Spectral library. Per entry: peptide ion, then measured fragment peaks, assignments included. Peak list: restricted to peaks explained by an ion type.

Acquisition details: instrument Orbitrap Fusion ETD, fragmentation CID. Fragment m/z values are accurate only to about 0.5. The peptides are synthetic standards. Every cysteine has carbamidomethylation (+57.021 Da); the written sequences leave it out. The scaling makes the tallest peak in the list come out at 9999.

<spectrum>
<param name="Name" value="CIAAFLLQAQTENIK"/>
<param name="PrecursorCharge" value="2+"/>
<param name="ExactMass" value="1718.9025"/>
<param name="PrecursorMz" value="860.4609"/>
<masses>345.19 374.23 416.17 503.18 563.22 604.30 605.31 676.28 677.30 714.35 715.29 732.34 733.33 761.43 785.39 789.40 790.37 803.38 804.42 851.44 913.42 914.39 917.48 918.37 931.45 932.47 988.52 989.52 1044.51 1045.51 1116.51 1117.45 1157.59 1158.60 1217.57 1218.53 1304.67 1305.73 1328.57 1346.60 1347.61 1375.67 1446.71 1460.69 1573.76 1574.70</masses>
<heights>1257 2463 912 2187 1800 6362 1238 4855 895 1036 1322 5161 1124 1071 1063 6684 1413 9999 2678 9789 874 1532 4536 1238 9936 2210 5478 1272 7763 2165 3982 935 5229 1169 2514 1061 3733 1229 1142 2450 884 1792 1802 1369 3225 1170</heights>
<annotation>"b3" "y3" "b4" "y4" "b5" "y5" "y5 isotope" "b6" "b6 isotope" "y6-H2O" "y6-NH3" "y6" "y6 isotope" "a7" "y7-H2O" "b7" "b7 isotope" "y7" "y7 isotope" "precursor-H2O++" "y8-H2O" "y8-NH3" "b8" "b8 isotope" "y8" "y8 isotope" "b9" "b9 isotope" "y9" "y9 isotope" "b10" "b10 isotope" "y10" "y10 isotope" "b11" "b11 isotope" "y11" "y11 isotope" "b12-H2O" "b12" "b12 isotope" "y12" "y13" "b13" "b14" "b14 isotope"</annotation>
</spectrum>
Assignment confidence: very strong

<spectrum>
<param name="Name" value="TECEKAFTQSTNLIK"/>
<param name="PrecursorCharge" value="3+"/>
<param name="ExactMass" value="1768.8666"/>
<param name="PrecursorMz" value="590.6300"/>
<masses>203.08 231.03 402.28 452.85 484.21 520.13 526.35 548.34 570.31 584.73 625.96 675.33 676.37 690.56 755.95 761.65 770.57 803.50 804.44 812.53 866.34 867.37 904.47 967.35</masses>
<heights>534 1144 236 554 1717 198 245 451 210 1362 294 1548 602 882 493 2157 9999 922 390 666 439 202 225 259</heights>
<annotation>"a2" "b2" "y7++" "y8++" "b8++" "b4" "y9++" "b9++" "y5-H2O" "precursor-H2O+++" "y11++" "y6" "y6 isotope" "y12++" "b13++" "y13-H2O++ or y13-NH3++" "y13++" "y7" "y7 isotope" "b14++" "b7" "b7 isotope" "y8" "b8"</annotation>
</spectrum>
Assignment confidence: very strong

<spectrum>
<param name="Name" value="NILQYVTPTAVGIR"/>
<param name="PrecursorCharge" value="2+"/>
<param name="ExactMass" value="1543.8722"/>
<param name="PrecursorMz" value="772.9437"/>
<masses>341.14 345.21 444.29 469.23 615.26 616.33 632.33 633.30 659.58 703.34 713.39 731.37 732.39 764.15 814.43 815.43 832.41 833.44 913.46 914.48 1076.54 1077.51 1200.63 1201.61 1204.59 1205.55 1317.71</masses>
<heights>1478 1269 720 1254 1056 791 3575 1367 6498 692 7888 5328 2582 5423 9999 5617 3832 1967 5756 3277 4858 3553 1511 1107 2462 1860 705</heights>
<annotation>"b3" "y3" "y4" "b4" "b5-NH3" "y6" "b5" "b5 isotope" "y12++" "a6" "y7" "b6" "b6 isotope" "precursor-H2O++" "y8" "y8 isotope" "b7" "b7 isotope" "y9" "y9 isotope" "y10" "y10 isotope" "b11" "b11 isotope" "y11" "y11 isotope" "y12"</annotation>
</spectrum>
Assignment confidence: very strong

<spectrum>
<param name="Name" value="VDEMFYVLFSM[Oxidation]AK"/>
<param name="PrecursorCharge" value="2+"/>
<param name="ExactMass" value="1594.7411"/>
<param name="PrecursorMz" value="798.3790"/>
<masses>344.14 365.19 452.19 453.10 475.16 581.32 599.28 600.21 604.26 622.25 694.35 712.39 713.42 757.39 767.27 785.30 786.36 789.21 811.42 812.41 866.36 884.33 885.31 974.50 975.49 979.37 997.43 998.43 1121.54 1122.53 1126.47 1144.53 1145.48 1213.49 1231.50 1232.53 1252.51 1360.52 1378.55 1449.59 1450.60</masses>
<heights>789 2790 6196 925 995 496 9999 1411 579 1998 467 8900 1793 705 838 2939 660 1976 5053 1053 892 4001 1159 8124 2269 586 5932 1946 4858 1417 475 5566 2239 1129 2802 1271 1140 485 618 1049 550</heights>
<annotation>"b3" "y3" "y4" "y4 isotope" "b4" "y5-H2O" "y5" "y5 isotope" "b5-H2O" "b5" "y6-H2O" "y6" "y6 isotope" "a6" "b6-H2O" "b6" "b6 isotope" "precursor-H2O++" "y7" "y7 isotope" "b7-H2O" "b7" "b7 isotope" "y8" "y8 isotope" "b8-H2O" "b8" "b8 isotope" "y9" "y9 isotope" "b9-H2O" "b9" "b9 isotope" "b10-H2O" "b10" "b10 isotope" "y10" "b11-H2O" "b11" "b12" "b12 isotope"</annotation>
</spectrum>
Assignment confidence: very strong